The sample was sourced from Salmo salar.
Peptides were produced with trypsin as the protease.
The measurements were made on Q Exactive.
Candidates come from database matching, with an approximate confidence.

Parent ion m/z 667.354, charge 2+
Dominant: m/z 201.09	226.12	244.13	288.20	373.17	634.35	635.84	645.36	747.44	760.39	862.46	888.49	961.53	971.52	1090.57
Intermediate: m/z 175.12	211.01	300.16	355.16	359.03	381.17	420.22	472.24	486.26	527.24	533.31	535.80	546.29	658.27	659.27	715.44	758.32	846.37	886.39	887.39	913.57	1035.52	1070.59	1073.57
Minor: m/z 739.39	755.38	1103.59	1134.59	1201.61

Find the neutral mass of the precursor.
Take the m/z, subtract 1.00728, multiply what remains by 2, and you get 1332.693 Da.

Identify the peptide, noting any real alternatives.
DKEVDITIGSTR
Confidence: 99%

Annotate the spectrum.
862.46 -> y8, 961.53 -> y9, 747.44 -> y7, 1090.57 -> y10, 634.35 -> y6, 373.17 -> b3, 226.12 -> b2-H2O, 244.13 -> b2, 355.16 -> b3-H2O, 420.22 -> y4, 175.12 -> y1, 533.31 -> y5, 472.24 -> b4

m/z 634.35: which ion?
m/z 634.35, ion y6, the last 6 residues (TIGSTR), charge 1+.

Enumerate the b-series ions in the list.
b2, b3 and b4.